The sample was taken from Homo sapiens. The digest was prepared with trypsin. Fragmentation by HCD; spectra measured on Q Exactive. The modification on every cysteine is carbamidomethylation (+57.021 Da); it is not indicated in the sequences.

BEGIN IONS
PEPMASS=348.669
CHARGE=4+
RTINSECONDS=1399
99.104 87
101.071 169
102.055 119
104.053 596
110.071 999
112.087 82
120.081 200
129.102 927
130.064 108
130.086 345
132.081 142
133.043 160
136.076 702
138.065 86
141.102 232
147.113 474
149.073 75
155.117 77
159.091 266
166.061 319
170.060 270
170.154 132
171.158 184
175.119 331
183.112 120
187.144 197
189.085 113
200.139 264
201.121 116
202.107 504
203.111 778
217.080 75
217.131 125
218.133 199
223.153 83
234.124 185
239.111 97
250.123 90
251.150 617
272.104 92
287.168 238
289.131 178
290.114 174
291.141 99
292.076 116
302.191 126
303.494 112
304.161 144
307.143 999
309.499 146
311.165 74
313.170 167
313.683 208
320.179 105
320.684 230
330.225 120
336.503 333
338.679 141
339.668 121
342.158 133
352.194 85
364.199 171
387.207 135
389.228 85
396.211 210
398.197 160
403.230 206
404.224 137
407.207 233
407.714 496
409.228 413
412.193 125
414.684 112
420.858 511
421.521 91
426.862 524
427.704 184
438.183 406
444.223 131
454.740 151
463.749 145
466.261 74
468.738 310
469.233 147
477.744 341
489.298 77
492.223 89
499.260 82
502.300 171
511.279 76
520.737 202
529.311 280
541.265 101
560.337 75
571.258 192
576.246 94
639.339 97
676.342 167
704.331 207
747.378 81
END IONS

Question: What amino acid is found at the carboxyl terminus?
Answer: That is lysine (K).

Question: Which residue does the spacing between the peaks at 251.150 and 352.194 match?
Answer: They sit 101.044 apart, and that matches threonine (T) (residue mass 101.048).

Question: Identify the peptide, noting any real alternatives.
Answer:
1. IHTGERPYMCK: 0.99

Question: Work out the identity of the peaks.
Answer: 147.113 y1 | 307.143 y2 | 438.183 y3 | 427.704 y6^2+ | 492.223 y7^2+ | 520.737 y8^2+ | 571.258 y9^2+ | 426.862 y10^3+ | 251.150 b2 | 352.194 b3 | 396.211 b7^2+ | 477.744 b8^2+ | 129.102 y1-H2O | 130.086 y1-NH3 | 289.131 y2-H2O | 290.114 y2-NH3 | 338.679 b6-H2O^2+ | 387.207 b7-H2O^2+ | 468.738 b8-H2O^2+ | 469.233 b8-NH3^2+ | 223.153 a2 | 444.223 internal TGER | 102.055 imm(E) | 104.053 imm(M) | 110.071 imm(H) | 112.087 imm(R-NH3) | 133.043 imm(C(cam)) | 136.076 imm(Y)

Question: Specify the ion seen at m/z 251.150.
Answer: m/z: 251.150 | Ion: b2 | Description: the first 2 residues (IH), charge 1+

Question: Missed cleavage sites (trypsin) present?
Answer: Missed cleavages: none.

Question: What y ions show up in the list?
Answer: y1, y2, y3, y6, y7, y8, y9 and y10.

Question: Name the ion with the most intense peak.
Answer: mz=110.071; ion=imm(H); description=the immonium ion of histidine